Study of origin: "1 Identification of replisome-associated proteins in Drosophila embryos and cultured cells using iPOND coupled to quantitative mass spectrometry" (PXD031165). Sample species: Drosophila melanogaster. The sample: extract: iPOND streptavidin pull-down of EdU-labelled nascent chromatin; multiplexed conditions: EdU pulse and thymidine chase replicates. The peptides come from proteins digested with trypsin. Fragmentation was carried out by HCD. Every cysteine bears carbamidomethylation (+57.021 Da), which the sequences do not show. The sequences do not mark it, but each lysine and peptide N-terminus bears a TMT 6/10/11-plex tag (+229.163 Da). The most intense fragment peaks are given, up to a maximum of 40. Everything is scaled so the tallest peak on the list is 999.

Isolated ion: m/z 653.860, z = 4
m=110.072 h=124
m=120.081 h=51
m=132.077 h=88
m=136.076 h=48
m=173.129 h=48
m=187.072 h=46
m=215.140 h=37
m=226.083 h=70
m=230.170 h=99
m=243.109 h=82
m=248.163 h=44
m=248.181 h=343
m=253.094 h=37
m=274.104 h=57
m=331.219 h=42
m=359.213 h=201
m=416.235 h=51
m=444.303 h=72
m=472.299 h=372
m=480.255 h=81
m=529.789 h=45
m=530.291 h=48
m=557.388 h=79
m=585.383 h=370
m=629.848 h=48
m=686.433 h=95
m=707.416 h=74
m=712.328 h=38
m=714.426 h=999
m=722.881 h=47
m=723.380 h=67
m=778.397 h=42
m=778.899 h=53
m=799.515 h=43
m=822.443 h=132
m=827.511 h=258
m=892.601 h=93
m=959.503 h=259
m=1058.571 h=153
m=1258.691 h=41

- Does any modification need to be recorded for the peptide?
  No, nothing to report.

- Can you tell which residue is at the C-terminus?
  K (lysine).

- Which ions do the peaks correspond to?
  707.416 y4
822.443 y5
959.503 y6
480.255 y6++
1058.571 y7
529.789 y7++
1258.691 y9
629.848 y9++
722.881 y11++
359.213 b1
472.299 b2
585.383 b3
714.426 b4
827.511 b5
778.397 y12-NH3++
331.219 a1
444.303 a2
557.388 a3
686.433 a4
799.515 a5
187.072 int GE
243.109 int NQ
253.094 int HD
274.104 int GES
110.072 imm(H)
230.170 intact tag
530.291 y7++ isotope
723.380 y11++ isotope
778.899 y12-NH3++ isotope

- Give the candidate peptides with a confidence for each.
  ELIEIVNQGESIVHDTETK, near certain, 99%

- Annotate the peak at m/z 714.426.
  The signal at m/z 714.426 corresponds to b4, namely the first 4 residues (ELIE), charge 1+.

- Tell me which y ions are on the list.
  y4, y5, y6, y7, y9 and y11.

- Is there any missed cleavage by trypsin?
  Missed sites: 0.